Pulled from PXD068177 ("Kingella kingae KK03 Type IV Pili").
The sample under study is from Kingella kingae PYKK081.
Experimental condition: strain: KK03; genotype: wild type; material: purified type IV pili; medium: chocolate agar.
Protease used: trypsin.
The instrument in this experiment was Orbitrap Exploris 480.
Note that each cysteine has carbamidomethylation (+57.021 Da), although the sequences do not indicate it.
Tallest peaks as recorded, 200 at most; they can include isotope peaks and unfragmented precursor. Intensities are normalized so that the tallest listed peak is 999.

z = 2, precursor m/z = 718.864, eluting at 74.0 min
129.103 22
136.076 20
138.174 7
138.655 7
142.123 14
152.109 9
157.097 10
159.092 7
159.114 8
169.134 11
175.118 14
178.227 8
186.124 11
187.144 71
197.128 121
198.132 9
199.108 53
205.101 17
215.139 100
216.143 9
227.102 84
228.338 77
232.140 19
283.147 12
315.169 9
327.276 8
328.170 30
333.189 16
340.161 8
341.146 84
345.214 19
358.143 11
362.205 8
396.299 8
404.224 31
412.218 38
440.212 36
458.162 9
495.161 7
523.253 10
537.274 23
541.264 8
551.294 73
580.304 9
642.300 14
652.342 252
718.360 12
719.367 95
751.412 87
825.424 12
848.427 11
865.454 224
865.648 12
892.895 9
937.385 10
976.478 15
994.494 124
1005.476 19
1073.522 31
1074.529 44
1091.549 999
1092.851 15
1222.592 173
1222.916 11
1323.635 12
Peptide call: LTMPENVTFATGR
Reliability: very high
Monoisotopic mass: 1435.7129 Da; Bonds covered: 12 of 12; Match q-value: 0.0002; Protein: Inner membrane lipoprotein YiaD (yiaD, A0AAX2J0V4); Position in protein: 103-115; Taxon: Kingella kingae; Measured neutral mass: 1435.713 Da; Stretches of unproven order: none
Fragment assignments: y10 at 1091.549, y6 at 652.342, y8 at 865.454, y11 at 1222.592, y9 at 994.494, b2-H2O at 197.128, b2 at 215.139, y7 at 751.412, PE internal at 227.102, PEN internal at 341.146, y5 at 551.294, a2 at 187.144, PE-CO internal at 199.108, y10-NH3 at 1074.529, PENV internal at 440.212, y4 at 404.224, b3-H2O at 328.170, y10-H2O++ at 537.274, y2 at 232.140, y3 at 333.189, y9-H2O at 976.478, y1 at 175.118, y12 at 1323.635, MPE internal at 358.143, y8-NH3 at 848.427, NVT internal at 315.169, b2-H2O isotope at 198.132, b2 isotope at 216.143, PENVT internal at 541.264